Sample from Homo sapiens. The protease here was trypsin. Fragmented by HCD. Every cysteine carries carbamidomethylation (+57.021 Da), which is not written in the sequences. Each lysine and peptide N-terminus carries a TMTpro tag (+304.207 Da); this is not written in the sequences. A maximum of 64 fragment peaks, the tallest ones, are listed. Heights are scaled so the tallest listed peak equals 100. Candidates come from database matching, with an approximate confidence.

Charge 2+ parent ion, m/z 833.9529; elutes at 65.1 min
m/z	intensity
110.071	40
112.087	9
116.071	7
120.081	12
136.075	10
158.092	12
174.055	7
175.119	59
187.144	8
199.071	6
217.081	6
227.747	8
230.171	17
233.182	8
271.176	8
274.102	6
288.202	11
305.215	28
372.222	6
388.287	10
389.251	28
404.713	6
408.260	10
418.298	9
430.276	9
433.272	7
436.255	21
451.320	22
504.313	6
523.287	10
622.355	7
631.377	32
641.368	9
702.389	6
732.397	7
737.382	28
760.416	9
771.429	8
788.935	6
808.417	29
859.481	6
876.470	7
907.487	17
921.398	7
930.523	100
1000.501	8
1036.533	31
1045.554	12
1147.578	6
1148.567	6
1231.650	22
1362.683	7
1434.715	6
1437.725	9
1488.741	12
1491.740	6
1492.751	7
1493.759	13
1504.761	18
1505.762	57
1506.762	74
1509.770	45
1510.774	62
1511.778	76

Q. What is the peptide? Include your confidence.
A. MSVDAVEIETLR (confidence 0.99)

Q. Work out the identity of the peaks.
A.
ion	m/z
y1+	175.119
y2+	288.202
y3+	389.251
y5+	631.377
y6+	760.416
y7+	859.481
y8+	930.523
y9+	1045.554
y11+	1231.650
b1+	436.255
b2+	523.287
b3+	622.355
b4+	737.382
b5+	808.417
b6+	907.487
b7+	1036.533
y1-NH3+	158.092
y2-NH3+	271.176
y3-NH3+	372.222
a1+	408.260
R-NH3 immonium	112.087
whole tag	305.215

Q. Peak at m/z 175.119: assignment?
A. m/z: 175.119 | Ion: y1+ | Description: the last residue (R), charge 1+